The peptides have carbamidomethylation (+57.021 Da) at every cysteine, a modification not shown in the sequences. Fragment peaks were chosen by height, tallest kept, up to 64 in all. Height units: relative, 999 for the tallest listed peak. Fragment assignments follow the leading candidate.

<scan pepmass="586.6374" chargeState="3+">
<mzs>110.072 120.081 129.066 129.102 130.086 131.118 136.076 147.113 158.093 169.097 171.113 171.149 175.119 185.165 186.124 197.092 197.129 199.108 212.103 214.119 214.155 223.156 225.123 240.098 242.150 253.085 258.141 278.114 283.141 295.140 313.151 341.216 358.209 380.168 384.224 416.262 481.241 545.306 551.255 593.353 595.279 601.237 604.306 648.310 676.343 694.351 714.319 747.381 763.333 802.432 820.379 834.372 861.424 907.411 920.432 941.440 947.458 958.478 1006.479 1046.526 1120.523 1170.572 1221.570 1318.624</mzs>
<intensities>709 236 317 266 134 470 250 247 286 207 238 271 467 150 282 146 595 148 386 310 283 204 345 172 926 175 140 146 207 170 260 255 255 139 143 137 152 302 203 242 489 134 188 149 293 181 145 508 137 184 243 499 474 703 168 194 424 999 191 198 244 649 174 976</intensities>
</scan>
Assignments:
129.102,y1-H2O
130.086,y1-NH3
147.113,y1
214.155,a2
225.123,b2-NH3
242.150,b2
295.140,internal-PTN-H2O
313.151,internal-PTN
341.216,b3
604.306,y5
820.379,y7
907.411,y8
1006.479,y9
1120.523,y10
1221.570,y11
1318.624,y12
Candidates:
1) LQVVPTNVSSEGERDK [99%]
Modifications: none
Calculated mass: 1756.8955 Da
Mass error: -2.9 ppm
Intensity explained: 29%
Backbone bonds with an ion: 10 of 15
Organism: Spodoptera frugiperda

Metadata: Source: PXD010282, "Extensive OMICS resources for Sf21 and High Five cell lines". The study covers Spodoptera frugiperda and Trichoplusia ni. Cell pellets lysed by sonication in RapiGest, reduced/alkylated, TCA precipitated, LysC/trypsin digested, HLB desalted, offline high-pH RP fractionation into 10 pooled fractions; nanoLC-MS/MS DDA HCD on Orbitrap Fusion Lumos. The sample: strain: Sf21; material: cells; extract: tryptic peptides, high pH reversed-phase prefractionated; method: MaxQuant Andromeda peak list, HCD FTMS. Protease: trypsin. Peaks come from MaxQuant's processed lists, in which most multiply charged fragments are given as 1+.